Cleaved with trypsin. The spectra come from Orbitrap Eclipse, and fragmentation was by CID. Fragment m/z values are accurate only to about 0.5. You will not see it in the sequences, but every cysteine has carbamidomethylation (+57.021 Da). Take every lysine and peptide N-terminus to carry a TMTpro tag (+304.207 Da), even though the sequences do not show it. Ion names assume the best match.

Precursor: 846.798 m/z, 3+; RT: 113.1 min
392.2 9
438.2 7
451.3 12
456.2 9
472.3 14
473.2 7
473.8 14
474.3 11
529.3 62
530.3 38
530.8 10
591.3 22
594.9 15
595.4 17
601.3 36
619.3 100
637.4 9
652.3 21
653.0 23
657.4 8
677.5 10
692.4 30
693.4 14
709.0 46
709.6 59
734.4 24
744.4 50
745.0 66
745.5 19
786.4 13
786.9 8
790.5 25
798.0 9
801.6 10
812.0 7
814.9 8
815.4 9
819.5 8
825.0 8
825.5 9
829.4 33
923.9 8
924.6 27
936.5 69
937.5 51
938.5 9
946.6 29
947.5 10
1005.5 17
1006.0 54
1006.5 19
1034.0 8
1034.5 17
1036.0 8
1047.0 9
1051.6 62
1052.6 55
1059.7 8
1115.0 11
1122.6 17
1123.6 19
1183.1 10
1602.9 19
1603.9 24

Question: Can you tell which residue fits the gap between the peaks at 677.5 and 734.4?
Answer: The spacing comes out at 56.9. That corresponds to glycine (G), residue mass 57.0.

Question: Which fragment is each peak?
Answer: 472.3 [y4], 529.3 [y5 +G], 692.4 [y6 +Y], 936.5 [y8 +PF], 1051.6 [y9 +D], 1122.6 [y10 +A], 677.5 [b4], 734.4 [b5 +G], 946.6 [b7 +LV], 473.8 [b7 2+], 1059.7 [b8 +L], 594.9 [b9 2+ +E], 652.3 [b10 2+ +D], 709.0 [b11 2+ +L], 744.4 [b12 2+ +A], 1602.9 [b13 +D], 923.9 [b15 2+ +PF], 1006.0 [b16 2+ +Y], 1034.0 [b17 2+ +G], 1183.1 [b20 2+ +PLS], 819.5 [a6], 693.4 [y6 M+1], 937.5 [y8 M+1], 947.5 [b7 M+1]

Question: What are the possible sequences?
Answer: TASIGLVLEDLADPFYGPLSR (high, 99%)

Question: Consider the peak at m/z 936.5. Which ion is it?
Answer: Ion: y8. m/z: 936.5. Corresponds to the last 8 residues (PFYGPLSR), charge 1+.

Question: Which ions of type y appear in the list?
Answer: y4, y5, y6, y8, y9 and y10.